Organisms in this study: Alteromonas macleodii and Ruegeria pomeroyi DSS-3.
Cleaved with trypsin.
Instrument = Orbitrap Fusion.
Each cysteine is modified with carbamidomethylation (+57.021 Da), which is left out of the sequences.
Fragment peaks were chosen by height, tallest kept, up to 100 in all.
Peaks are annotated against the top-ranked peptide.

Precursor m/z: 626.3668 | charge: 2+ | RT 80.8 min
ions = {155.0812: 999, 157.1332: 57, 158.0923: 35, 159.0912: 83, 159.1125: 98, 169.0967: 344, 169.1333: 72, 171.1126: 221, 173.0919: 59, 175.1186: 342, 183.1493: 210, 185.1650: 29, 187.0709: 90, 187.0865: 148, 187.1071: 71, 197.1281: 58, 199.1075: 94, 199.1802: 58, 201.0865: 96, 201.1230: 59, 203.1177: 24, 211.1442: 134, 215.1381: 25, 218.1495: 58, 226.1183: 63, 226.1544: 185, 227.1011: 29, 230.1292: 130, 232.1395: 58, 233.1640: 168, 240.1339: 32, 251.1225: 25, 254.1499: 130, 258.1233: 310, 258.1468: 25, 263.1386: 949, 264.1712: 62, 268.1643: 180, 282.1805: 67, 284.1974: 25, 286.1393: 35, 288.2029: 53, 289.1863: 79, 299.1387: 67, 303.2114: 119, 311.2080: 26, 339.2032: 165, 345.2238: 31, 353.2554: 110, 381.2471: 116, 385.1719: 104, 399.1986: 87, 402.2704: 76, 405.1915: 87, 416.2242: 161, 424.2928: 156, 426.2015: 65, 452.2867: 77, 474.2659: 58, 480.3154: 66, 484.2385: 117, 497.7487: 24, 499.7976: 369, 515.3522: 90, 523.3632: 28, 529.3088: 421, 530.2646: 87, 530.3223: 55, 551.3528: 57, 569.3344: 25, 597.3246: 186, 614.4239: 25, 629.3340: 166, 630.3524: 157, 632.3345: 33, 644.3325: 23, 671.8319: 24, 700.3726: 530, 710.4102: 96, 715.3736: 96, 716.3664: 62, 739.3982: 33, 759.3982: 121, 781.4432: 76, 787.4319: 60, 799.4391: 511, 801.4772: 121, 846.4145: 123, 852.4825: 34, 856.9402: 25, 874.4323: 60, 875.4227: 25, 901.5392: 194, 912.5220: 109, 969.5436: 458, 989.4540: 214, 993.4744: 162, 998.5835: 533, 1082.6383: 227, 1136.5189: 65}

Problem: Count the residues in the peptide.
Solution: It contains 13 residues.

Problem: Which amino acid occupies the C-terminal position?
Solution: Lysine, K.

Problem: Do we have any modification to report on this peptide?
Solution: Negative.

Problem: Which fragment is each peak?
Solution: y2 +AK 218.1495, y3 +A 289.1863, y4 +I 402.2704, y5 +L 515.3522, y6 +V 614.4239, y9 +TGE 901.5392, y10 +P 998.5835, y10++ 499.7976, b2 +GP 155.0812, b3 +V 254.1499, y2-NH3 201.1230, a3 226.1544, internal-GEV 286.1393, internal-PTGE 385.1719, internal-PTGEV 484.2385, internal-PTGEVL 597.3246

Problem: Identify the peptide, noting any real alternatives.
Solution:
#1 GPVPTGEVLIAAK [95%]
Probable second peptide in the scan: APLGLVAVNPGSR/2 at m/z 625.86, with b2 169.0967, y1 175.1186, b3 282.1805, b4 339.2032, y4 416.2242, b5 452.2867, y5 530.2646, b6 551.3528, y6 629.3340, y7 700.3726, y8 799.4391, y9 912.5220, y10 969.5436